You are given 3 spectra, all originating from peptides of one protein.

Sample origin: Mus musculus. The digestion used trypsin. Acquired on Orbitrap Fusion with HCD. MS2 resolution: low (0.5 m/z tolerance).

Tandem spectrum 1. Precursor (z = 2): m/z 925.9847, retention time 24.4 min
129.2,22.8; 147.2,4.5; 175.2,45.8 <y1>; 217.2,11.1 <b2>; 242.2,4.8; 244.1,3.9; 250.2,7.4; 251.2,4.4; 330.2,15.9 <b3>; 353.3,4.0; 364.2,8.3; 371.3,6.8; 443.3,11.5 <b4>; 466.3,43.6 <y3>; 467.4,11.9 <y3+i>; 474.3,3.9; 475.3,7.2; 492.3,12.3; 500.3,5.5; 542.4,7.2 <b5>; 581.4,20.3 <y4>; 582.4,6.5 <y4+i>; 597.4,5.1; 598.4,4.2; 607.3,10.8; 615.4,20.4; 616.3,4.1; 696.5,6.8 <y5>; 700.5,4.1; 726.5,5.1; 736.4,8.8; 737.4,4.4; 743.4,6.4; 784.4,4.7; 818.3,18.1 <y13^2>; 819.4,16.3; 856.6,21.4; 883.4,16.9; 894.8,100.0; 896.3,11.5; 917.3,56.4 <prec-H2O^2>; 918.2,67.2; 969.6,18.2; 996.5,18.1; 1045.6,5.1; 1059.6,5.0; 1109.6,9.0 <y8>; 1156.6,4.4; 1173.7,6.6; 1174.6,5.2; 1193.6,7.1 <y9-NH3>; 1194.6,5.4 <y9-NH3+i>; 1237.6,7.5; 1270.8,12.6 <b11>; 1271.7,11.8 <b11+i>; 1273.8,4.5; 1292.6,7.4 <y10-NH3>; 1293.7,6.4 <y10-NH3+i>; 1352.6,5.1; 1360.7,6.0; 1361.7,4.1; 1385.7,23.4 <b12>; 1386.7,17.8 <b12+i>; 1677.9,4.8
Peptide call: SELLVVTQERDDYKR [0.99]

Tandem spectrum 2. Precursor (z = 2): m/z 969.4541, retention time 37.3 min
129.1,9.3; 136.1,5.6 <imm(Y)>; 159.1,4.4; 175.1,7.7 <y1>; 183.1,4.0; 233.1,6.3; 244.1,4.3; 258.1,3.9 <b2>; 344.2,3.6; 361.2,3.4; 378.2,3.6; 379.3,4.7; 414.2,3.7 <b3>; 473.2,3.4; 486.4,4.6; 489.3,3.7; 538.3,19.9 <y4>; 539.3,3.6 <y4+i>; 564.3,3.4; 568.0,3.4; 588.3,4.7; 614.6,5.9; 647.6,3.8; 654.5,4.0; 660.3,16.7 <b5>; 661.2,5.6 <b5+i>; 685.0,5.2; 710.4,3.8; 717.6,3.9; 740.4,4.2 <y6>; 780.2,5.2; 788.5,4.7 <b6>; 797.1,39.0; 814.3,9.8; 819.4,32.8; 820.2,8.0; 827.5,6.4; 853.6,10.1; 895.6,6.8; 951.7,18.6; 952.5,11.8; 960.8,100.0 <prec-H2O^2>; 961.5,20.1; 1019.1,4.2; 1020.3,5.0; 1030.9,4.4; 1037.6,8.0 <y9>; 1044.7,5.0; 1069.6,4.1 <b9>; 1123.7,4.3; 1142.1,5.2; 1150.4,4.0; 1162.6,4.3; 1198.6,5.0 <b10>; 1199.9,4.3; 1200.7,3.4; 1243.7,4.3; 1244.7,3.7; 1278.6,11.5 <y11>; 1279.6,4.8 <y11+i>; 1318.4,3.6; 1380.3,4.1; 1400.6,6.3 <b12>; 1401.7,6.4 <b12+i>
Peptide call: QERMDQIAPESDYSLR [0.99]

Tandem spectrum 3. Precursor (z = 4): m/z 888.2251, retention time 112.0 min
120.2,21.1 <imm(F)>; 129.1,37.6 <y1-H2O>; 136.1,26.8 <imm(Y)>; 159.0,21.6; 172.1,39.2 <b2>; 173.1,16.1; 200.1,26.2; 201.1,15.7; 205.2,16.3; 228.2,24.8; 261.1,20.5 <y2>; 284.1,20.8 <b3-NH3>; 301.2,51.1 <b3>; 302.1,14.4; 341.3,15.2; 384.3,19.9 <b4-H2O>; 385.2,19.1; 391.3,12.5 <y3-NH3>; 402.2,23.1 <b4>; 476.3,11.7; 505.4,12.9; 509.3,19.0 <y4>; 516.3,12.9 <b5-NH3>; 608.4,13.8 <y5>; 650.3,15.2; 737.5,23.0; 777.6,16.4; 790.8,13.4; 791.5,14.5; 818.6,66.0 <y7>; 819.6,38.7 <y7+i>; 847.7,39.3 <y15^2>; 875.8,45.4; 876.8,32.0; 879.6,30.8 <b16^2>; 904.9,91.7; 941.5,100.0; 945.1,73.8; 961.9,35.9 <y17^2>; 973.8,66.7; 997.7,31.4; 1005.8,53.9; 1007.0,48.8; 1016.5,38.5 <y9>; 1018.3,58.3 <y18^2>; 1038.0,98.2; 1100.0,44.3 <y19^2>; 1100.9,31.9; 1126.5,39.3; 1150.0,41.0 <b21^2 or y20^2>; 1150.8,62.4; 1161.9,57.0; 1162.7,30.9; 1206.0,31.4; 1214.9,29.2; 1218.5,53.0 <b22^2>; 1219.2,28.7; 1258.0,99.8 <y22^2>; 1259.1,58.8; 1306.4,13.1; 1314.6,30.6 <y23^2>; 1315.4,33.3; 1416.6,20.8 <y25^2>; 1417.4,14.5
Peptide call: NGETMSVGFLSQTYLEVIKAEHVVVPIVTFNK [0.99]

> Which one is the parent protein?
MORC family CW-type zinc finger protein 3 (Morc3, F7BJB9).

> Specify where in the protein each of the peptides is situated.
NGETMSVGFLSQTYLEVIKAEHVVVPIVTFNK (121-152), QERMDQIAPESDYSLR (237-252), SELLVVTQERDDYKR (704-718).

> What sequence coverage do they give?
The covered part amounts to 63 of 942 residues (7%).